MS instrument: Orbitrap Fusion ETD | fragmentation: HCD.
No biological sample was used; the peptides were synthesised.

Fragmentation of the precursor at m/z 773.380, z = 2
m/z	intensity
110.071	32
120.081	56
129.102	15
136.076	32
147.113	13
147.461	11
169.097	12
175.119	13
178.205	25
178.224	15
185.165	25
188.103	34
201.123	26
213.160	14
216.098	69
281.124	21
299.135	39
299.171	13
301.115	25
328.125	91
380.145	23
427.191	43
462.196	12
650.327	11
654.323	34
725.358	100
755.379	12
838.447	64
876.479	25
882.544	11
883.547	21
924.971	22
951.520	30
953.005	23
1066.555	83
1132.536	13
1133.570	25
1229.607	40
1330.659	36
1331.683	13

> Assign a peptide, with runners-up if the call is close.
NTTYDLIANIVHDG [confident, 99%]

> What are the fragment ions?
y7+ at 725.358 | y3+ at 328.125 | y10+ at 1066.555 | b2+ at 216.098 | y8+ at 838.447 | y4+ at 427.191 | y11+ at 1229.607 | b3-H2O+ at 299.135 | y12+ at 1330.659 | a2+ at 188.103 | y6+ at 654.323 | Y immonium at 136.076 | H immonium at 110.071 | y9+ at 951.520 | internal IV-CO at 185.165 | internal TYD at 380.145 | internal IV at 213.160 | y12+ iso1 at 1331.683 | internal IAN at 299.171 | b4-H2O+ at 462.196